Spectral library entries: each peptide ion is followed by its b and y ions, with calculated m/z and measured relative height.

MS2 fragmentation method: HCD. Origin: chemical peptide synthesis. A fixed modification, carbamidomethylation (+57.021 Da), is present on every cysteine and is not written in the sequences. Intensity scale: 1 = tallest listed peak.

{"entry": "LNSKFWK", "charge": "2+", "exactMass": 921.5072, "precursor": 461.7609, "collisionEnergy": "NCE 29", "mzs": [809.4304,695.3875,147.1128,405.2189,480.2605,228.1343,333.1921,608.3555,776.4090,315.1663,590.3297,348.1974,443.2613], "intensities": [1.000,0.880,0.780,0.540,0.390,0.350,0.350,0.180,0.150,0.100,0.100,0.070,0.030], "ann": ["y6","y5","y1","y6^2","y3","b2","y2","y4","b6","b3","b5","y5^2","b4"]}

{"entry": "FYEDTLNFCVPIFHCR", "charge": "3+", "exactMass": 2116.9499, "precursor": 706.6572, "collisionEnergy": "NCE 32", "mzs": [829.4138,619.2769,1088.5128,415.2105,928.4822,904.4164,1235.5812,472.2085,1349.6241,175.1190,311.1390,335.1496,732.3610,883.3832,675.3157,769.3403,618.2943], "intensities": [1.000,0.210,0.160,0.140,0.140,0.120,0.110,0.090,0.090,0.080,0.080,0.080,0.040,0.040,0.030,0.030,0.020], "ann": ["y6","y4","y8","y6^2","y7","y14^2","y9","y3","y10","y1","b2","y2","y5","b7","y10^2","b6","y9^2"]}

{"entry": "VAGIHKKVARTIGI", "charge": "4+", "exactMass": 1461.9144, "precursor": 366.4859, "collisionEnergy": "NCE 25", "mzs": [455.2892,581.3644,444.6139,431.6102,132.1019,171.1128,189.1234,561.8589,646.9117,367.7372,387.9120,630.3933,425.6067,618.4009,412.6031,493.3295,729.4617,374.9084,559.3562,228.1343,417.2714,429.2820,530.8405,857.5567,365.2345,403.2551], "intensities": [1.000,0.629,0.464,0.206,0.175,0.165,0.124,0.124,0.093,0.072,0.072,0.072,0.062,0.052,0.041,0.041,0.041,0.031,0.031,0.021,0.021,0.021,0.021,0.021,0.010,0.010], "ann": ["y13^3","b11^2","b13^3","y12^3","y1","b2","y2","y10^2","y12^2","b7^2","b11^3","y6","b12^3","y11^2","y11^3","y9^2","y7","y10^3","y5","b3","b8^2","y8^2","b10^2","y8","y7^2","y4"]}

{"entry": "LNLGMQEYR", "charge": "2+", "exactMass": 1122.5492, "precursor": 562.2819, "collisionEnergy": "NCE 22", "mzs": [228.1343,783.3454,896.4294,595.2834,448.7184,341.2183,726.3239,505.7398,338.1823,467.2249,1010.4724,175.1190,398.2398,529.2803,657.3389,786.3815,363.6656], "intensities": [1.000,0.870,0.650,0.310,0.300,0.230,0.210,0.140,0.110,0.110,0.110,0.070,0.050,0.040,0.020,0.020,0.010], "ann": ["b2","y6","y7","y4","y7^2","b3","y5","y8^2","y2","y3","y8","y1","b4","b5","b6","b7","y5^2"]}

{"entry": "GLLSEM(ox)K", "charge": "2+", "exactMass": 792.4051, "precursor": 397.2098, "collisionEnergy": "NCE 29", "mzs": [510.2228,623.3069,284.1969,294.1482,171.1128,147.1128,312.1571,423.1908], "intensities": [1.000,0.900,0.670,0.470,0.460,0.210,0.140,0.120], "ann": ["y4","y5","b3","y2","b2","y1","y5^2","y3"]}